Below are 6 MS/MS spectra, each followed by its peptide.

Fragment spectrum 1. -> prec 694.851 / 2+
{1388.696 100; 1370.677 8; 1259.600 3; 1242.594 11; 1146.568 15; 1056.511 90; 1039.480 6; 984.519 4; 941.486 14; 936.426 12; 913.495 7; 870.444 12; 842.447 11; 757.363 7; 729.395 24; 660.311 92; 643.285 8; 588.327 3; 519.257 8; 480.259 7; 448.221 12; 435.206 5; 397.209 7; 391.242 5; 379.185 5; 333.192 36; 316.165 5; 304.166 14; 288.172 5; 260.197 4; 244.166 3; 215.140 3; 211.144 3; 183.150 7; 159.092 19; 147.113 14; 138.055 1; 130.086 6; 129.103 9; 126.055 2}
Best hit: RGYAPDPIADWK
How sure: very high
Mods: none; Source protein: DNA topoisomerase 2 (LOC113498195, A0A7E5W079); Organism: Trichoplusia ni; Order taken from the database: R1-D6
Ions assigned: y1-H2O (129.103) | y1-NH3 (130.086) | y1 (147.113) | Imm-W (159.092) | internal PI-CO (183.150) | internal PI (211.144) | y2-NH3 (316.165) | y2 (333.192) | b7^2+ (379.185) | internal DPIA (397.209) | y4 (519.257) | b6-NH3 (643.285) | b6 (660.311) | y6 (729.395) | b7 (757.363) | a8 (842.447) | b8 (870.444) | a9 (913.495) | b9 (941.486) | b10-NH3 (1039.480) | b10 (1056.511) | b11 (1242.594) | precursor (1388.696)

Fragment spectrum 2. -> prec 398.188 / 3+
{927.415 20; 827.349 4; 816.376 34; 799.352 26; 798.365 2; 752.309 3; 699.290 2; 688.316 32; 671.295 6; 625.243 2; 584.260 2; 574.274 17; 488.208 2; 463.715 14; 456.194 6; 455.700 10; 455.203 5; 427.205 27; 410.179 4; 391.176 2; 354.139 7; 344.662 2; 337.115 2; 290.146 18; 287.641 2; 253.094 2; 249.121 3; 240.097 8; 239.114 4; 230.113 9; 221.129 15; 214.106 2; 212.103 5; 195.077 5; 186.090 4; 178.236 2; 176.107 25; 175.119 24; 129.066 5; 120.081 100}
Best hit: FTQQNFHDR
How sure: very high
Mods: none; Order taken from the database: F1-T2
Ions assigned: Imm-F (120.081) | y1 (175.119) | internal TQ-H2O (212.103) | y3^2+ (214.106) | a2 (221.129) | internal TQ (230.113) | b2 (249.121) | internal HD (253.094) | y4^2+ (287.641) | y2 (290.146) | y5^2+ (344.662) | y3-NH3 (410.179) | y3 (427.205) | y7-H2O^2+ (463.715) | y4 (574.274) | y5-NH3 (671.295) | y5 (688.316) | y6-H2O (798.365) | y6-NH3 (799.352) | y6 (816.376) | y7-NH3 (927.415)

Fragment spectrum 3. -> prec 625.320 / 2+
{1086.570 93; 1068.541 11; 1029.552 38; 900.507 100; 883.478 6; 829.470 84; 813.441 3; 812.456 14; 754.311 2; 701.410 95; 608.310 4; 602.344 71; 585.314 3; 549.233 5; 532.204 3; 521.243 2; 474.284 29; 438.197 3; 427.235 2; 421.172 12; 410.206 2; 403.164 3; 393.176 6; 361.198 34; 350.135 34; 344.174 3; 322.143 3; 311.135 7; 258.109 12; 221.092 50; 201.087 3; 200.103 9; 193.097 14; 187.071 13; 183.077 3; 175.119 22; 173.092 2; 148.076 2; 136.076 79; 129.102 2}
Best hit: YGEAQVQIWR
How sure: very high
Mods: none; Order taken from the database: none
Ions assigned: Imm-Y (136.076) | internal EA-CO (173.092) | y1 (175.119) | internal EA-H2O (183.077) | internal GE (187.071) | a2 (193.097) | internal AQ (200.103) | internal EA (201.087) | b2 (221.092) | internal GEA (258.109) | a3 (322.143) | y2-NH3 (344.174) | b3 (350.135) | y2 (361.198) | a4 (393.176) | b4-H2O (403.164) | b4 (421.172) | y3 (474.284) | b5-NH3 (532.204) | b5 (549.233) | y4-NH3 (585.314) | y4 (602.344) | y5 (701.410) | y6 (829.470) | y7-NH3 (883.478) | y7 (900.507) | y8 (1029.552) | y9 (1086.570)

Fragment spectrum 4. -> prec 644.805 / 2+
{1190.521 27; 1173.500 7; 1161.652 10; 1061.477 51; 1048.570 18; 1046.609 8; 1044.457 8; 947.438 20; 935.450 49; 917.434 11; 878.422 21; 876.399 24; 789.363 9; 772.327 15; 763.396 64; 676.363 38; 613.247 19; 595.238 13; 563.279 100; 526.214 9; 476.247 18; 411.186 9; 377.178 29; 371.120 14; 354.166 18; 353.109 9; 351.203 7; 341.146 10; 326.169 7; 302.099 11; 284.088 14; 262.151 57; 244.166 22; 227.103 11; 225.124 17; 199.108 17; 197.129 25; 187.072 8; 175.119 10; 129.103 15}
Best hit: [Gln->pyro-Glu]-QLEGDSLSVDSR
How sure: very high
Mods: cyclisation to pyroglutamate on the N-terminus; Order taken from the database: Q1-L2
Ions assigned: y1 (175.119) | internal EG (187.072) | a2 (197.129) | b2 (225.124) | y2 (262.151) | internal EGD-H2O (284.088) | internal EGD (302.099) | a3 (326.169) | b3 (354.166) | y3 (377.178) | b4 (411.186) | y4 (476.247) | b5 (526.214) | y5 (563.279) | b6-H2O (595.238) | b6 (613.247) | y6 (676.363) | y7 (763.396) | y8 (878.422) | y9-H2O (917.434) | y9 (935.450)

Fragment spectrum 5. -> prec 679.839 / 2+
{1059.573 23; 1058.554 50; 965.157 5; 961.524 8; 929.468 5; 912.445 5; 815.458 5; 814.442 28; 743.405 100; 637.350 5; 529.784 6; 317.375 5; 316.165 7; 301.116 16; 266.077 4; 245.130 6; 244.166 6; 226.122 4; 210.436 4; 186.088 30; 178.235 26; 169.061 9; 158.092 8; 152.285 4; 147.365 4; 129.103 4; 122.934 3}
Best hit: NADPFAPQSGQVK
How sure: high
Mods: none; Source protein: Epidermal growth factor receptor substrate 15-like 1 (LOC113501223, A0A7E5WBN4); Organism: Trichoplusia ni; Order taken from the database: N1-A2, P7-K13
Ions assigned: y1-H2O (129.103) | a2 (158.092) | b2-NH3 (169.061) | b2 (186.088) | internal PF (245.130) | b3 (301.116) | internal PFA (316.165) | y10^2+ (529.784) | y7 (743.405) | y8 (814.442) | y9 (961.524) | y10 (1058.554)

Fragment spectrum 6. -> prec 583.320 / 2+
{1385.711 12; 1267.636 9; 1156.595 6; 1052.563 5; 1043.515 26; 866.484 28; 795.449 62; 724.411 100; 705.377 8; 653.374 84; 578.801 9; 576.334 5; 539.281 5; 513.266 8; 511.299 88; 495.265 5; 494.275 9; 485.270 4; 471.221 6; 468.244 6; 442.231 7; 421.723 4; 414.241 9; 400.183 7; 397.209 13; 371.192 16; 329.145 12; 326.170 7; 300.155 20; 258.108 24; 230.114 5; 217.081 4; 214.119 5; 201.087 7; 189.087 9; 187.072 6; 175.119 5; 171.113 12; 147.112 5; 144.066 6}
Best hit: LGEAAAAAPPAAR
How sure: very high
Mods: none; Source protein: Talin-1 isoform X1 (LOC113499982, A0A7E5W6Y1); Organism: Trichoplusia ni; Order taken from the database: L1-G2, P9-A12
Ions assigned: b2 (171.113) | y1 (175.119) | internal GE (187.072) | internal EA (201.087) | internal AAA (214.119) | internal GEA (258.108) | b3 (300.155) | internal GEAA (329.145) | b4 (371.192) | b5 (442.231) | a6 (485.270) | y5-NH3 (494.275) | y5 (511.299) | b6 (513.266) | y7 (653.374) | y8 (724.411) | y9 (795.449) | y10 (866.484)

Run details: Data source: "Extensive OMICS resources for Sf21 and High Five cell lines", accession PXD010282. The study covers Spodoptera frugiperda and Trichoplusia ni. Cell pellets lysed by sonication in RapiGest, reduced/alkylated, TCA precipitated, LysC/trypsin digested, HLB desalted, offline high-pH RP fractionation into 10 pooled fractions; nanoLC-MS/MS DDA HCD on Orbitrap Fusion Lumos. The digest was prepared with trypsin. Fragment peaks have been charge-reduced to 1+ wherever their charge could be determined.